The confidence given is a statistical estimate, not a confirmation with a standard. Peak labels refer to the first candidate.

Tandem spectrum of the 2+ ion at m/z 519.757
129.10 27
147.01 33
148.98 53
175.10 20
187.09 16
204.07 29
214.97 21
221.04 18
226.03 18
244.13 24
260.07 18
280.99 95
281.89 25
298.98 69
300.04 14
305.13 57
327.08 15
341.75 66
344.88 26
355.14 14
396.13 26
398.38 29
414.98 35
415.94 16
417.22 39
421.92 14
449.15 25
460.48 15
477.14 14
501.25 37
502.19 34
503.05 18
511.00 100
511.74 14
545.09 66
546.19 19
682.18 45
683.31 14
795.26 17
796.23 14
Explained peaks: 175.10 (y(1)), 417.22 (y(3)), 545.09 (y(4)), 682.18 (y(5)), 341.75 (y(5) 2+), 795.26 (y(6)), 398.38 (y(6) 2+), 244.13 (b(2)), 226.03 (b(2)-H2O), 477.14 (b(4)-NH3), 511.00 (precursor-H2O 2+), 546.19 (y(4) isotope), 683.31 (y(5) isotope)
Top candidate: QDLHQQNR [85%]; or Y(ph)LHLLDGK [10%]
PTMs: none
Formula: C41H67N17O15
Calculated mass: 1037.5003 Da
Matched intensity: 38%
Cleavages seen: 5 of 7
Stretches of unproven order: Q1-D2, Q6-N7

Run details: This sample is of Mus musculus origin. For these measurements the instrument was Orbitrap Fusion Lumos. Fragment m/z values are accurate only to about 0.5.